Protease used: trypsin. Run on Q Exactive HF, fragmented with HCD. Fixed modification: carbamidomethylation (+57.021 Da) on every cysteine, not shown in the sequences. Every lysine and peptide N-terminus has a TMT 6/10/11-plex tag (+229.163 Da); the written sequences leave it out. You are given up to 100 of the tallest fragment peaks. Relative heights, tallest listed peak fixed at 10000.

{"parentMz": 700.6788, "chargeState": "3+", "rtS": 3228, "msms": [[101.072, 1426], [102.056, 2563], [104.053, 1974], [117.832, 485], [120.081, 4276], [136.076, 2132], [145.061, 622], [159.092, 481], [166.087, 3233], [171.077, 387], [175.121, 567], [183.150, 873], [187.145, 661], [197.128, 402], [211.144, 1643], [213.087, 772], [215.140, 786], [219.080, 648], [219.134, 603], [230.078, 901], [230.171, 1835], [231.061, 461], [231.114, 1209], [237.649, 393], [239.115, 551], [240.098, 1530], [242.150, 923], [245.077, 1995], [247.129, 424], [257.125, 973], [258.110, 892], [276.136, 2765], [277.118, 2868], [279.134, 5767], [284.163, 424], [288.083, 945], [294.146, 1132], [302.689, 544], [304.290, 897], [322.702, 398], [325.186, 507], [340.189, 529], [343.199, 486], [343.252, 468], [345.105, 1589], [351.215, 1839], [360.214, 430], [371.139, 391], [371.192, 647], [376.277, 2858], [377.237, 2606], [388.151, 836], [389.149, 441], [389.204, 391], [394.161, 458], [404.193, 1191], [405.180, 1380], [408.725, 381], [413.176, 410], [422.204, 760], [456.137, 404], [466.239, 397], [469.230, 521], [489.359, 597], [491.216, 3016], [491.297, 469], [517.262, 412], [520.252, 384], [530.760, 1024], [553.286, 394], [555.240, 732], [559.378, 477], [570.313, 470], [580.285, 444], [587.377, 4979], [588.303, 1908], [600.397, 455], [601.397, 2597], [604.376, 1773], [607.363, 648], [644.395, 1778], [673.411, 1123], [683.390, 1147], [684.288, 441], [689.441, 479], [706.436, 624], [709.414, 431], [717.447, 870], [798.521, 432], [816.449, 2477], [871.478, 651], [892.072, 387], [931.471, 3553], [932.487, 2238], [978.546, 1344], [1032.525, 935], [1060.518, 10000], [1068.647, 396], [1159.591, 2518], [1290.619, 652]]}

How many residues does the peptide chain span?
It has 17 residues.

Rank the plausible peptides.
FPLGGDDEVMSSTLQQF
Conf.: 99%

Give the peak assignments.
101.072 is Q immonium, 102.056 is E immonium, 104.053 is M immonium, 120.081 is F immonium, 166.087 is y1, 230.078 is int GGD, 230.171 is intact tag, 276.136 is y2-18, 277.118 is y2-17, 288.083 is int GDD, 294.146 is y2, 325.186 is int PLGG, 343.199 is int TLQ, 345.105 is int GGDD, 377.237 is b1, 389.204 is int SSTL, 404.193 is y3-18, 405.180 is y3-17, 422.204 is y3, 555.240 is int PLGGDD, 559.378 is a3, 587.377 is b3, 644.395 is b4, 816.449 is b6, 931.471 is b7, 1032.525 is a8, 1060.518 is b8, 1159.591 is b9, 1290.619 is b10

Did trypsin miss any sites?
There are none.